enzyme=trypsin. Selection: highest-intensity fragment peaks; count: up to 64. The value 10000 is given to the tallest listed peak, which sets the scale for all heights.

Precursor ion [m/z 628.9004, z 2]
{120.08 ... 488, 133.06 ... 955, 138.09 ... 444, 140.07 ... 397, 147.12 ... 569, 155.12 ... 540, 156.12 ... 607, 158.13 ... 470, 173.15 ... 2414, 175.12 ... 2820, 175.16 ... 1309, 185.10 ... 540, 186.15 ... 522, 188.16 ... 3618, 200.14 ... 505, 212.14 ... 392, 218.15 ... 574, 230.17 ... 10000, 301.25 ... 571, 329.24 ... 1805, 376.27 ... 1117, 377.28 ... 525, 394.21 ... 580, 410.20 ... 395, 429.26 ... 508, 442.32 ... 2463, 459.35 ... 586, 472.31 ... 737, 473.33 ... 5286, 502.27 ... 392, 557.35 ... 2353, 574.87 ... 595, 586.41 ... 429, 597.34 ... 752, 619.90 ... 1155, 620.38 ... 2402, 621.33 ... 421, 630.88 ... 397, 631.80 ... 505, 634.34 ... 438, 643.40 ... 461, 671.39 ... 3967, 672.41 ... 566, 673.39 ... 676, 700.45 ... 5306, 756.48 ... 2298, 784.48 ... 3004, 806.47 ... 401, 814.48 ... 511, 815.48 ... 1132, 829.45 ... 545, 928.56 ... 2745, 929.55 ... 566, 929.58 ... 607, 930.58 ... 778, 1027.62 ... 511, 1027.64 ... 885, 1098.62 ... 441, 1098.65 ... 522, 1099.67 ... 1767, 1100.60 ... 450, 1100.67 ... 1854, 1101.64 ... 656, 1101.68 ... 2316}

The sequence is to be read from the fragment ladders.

The precursor m/z of 628.9004 at charge 2+ translates to a neutral mass of 1255.786 Da.

y ladder as read from the C-terminus, with water plus a proton (19.018) as the base:
y1 376.27: +357.25 = K(+229.16)
y2 473.33: +97.06 = P
y3 586.41: +113.08 = L/I
y4 700.45: +114.04 = N
y5 815.48: +115.03 = D
y6 928.56: +113.08 = L/I
From the last y ion to the whole peptide (MH+): 328.23 = V with the terminal +229.16

b fragments, read from the N-terminus, starting with one proton (1.007):
b1 329.24: +328.23 = V with the terminal +229.16
b2 442.32: +113.08 = L/I
b3 557.35: +115.03 = D
b4 671.39: +114.04 = N
b5 784.48: +113.09 = L/I
Gap from the last b ion to MH+ - H2O: 454.30 = a mass that would fit K(+229.16) + P

The matching sequence is (+229.16)-VIDNLPK(+229.16), which has a calculated mass of 1255.791 Da. Note that the steps do not separate L from I.

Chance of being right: 99%
Annotated peaks:
376.27 y1 +K(+229.16)
473.33 y2 +P
586.41 y3 +L
700.45 y4 +N
815.48 y5 +D
928.56 y6 +I
329.24 b1 +(+229.16)-V
442.32 b2 +I
557.35 b3 +D
671.39 b4 +N
784.48 b5 +L
301.25 a1
756.48 a5
619.90 precursor-H2O 2+
620.38 precursor-NH3 2+
230.17 intact tag